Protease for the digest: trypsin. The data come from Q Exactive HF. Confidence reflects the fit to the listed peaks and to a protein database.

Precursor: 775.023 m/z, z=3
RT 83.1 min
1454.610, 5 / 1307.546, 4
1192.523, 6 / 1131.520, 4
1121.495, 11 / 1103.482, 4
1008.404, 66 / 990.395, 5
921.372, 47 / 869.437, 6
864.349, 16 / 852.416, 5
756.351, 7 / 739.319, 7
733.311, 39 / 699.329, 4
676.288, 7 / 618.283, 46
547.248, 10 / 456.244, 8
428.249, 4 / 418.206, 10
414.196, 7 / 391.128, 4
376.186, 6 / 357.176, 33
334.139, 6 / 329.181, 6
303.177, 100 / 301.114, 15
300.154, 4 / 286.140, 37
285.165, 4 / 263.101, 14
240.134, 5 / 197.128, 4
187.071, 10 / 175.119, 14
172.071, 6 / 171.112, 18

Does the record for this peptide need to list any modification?
Reportable modification: yes; oxidation on M16.

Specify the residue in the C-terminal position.
Arginine, i.e. R.

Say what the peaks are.
175.119,y1
303.177,y2
418.206,y3
547.248,y4
618.283,y5
733.311,y6
1008.404,y9
1121.495,y10
1192.523,y11
1307.546,y12
1454.610,y13
171.112,b2
286.140,b3
357.176,b4
456.244,b5
756.351,b8
869.437,b9
1131.520,b11
285.165,y2-H2O
990.395,y9-H2O
1103.482,y10-H2O
739.319,b8-NH3
852.416,b9-NH3
329.181,a4
428.249,a5
172.071,int(NG)
187.071,int(DA)
263.101,int(FD)
300.154,int(GEI)
301.114,int(NGE)
334.139,int(FDA)
376.186,int(IFD)
391.128,int(AGM(+15.99)D)
414.196,int(NGEI)

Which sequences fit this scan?
AVDAVNGEIFDALAGM(+15.99)DAEDQR 98%

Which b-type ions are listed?
b2, b3, b4, b5, b8, b9 and b11.

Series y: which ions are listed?
y1, y2, y3, y4, y5, y6, y9, y10, y11, y12 and y13.